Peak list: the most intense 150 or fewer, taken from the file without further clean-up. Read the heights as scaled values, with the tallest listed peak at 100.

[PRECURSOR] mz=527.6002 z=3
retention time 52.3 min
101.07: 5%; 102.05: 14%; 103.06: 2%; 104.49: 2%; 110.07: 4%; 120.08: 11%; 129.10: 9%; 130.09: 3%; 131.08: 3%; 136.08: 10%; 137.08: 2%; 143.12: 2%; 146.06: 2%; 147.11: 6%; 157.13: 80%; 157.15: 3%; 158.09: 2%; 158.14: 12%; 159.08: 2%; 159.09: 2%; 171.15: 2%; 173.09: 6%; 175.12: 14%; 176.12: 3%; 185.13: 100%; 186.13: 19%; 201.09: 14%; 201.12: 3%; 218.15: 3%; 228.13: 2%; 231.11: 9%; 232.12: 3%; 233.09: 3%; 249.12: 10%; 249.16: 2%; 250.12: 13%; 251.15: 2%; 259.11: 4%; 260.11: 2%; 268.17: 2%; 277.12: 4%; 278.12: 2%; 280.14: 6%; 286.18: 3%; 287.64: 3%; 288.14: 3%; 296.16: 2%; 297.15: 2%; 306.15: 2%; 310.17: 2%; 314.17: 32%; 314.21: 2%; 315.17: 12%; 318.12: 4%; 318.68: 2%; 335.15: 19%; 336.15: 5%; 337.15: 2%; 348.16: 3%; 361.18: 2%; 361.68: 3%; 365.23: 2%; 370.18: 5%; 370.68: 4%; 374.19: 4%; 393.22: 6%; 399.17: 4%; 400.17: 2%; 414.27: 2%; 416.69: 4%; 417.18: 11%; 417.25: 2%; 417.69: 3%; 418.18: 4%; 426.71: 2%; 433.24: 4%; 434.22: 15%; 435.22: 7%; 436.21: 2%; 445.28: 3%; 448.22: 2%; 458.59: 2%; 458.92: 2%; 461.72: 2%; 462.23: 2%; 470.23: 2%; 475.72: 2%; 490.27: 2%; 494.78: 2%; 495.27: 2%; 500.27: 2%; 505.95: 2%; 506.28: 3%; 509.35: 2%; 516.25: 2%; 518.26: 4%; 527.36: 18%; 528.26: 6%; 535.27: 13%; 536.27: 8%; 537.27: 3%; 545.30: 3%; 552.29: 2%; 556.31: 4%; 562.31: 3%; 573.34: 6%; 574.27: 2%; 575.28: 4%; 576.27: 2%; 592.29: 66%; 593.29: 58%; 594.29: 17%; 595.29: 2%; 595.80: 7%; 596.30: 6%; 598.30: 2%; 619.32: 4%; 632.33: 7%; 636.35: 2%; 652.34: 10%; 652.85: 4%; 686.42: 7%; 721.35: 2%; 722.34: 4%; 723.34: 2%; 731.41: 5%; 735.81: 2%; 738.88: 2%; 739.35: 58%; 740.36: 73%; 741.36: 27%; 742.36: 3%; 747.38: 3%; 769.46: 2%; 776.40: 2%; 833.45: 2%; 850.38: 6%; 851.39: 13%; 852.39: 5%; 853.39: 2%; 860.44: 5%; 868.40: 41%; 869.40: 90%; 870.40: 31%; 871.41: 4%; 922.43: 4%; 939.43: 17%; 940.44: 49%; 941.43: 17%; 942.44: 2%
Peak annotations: imm Q at 101.07, imm E at 102.05, imm E+i at 103.06, imm Y at 136.08, imm Y+i at 137.08, y1-NH3 at 158.09, y1 at 175.12, y1+i at 176.12, a2 at 250.12, b2 at 278.12, b6^2 at 361.18, b7-H2O^2 at 416.69, b7-NH3^2 at 417.18, y8^2 at 494.78, y8^2+i at 495.27, y4 at 545.30, y9^2 at 552.29, b10-NH3^2 at 574.27, y10^2 at 595.80, y10^2+i at 596.30, y5 at 632.33, y11^2 at 652.34, y11^2+i at 652.85, b6 at 721.35, y6 at 731.41, b7 at 850.38, y7 at 860.44
Proposed peptide: NYLSDKEVSQLER, fairly high
Modifications: none
Share of listed intensity explained: 11%
Bonds covered: 9 of 12
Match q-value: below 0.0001
Protein: Cell filamentation protein Fic (DWX27_03805, A0A412PGF3)
Residues: 362-374
Species: Bacteroides intestinalis
Order taken from the database: N1-Y2, Q10-E12
Probably mixed in: IAEFGTVC(cam)R (2+), giving b2 at 185.13, b3 at 314.17, y2 at 335.15, y3 at 434.22, b5 at 518.26, y4 at 535.27, y5 at 592.29, y6 at 739.35, y7 at 868.40, y8 at 939.43

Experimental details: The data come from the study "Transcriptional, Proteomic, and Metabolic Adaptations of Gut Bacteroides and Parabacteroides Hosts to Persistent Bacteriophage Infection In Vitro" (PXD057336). Digestion was done with trypsin. MS2 spectra: HCD, acquired on Orbitrap Exploris 480.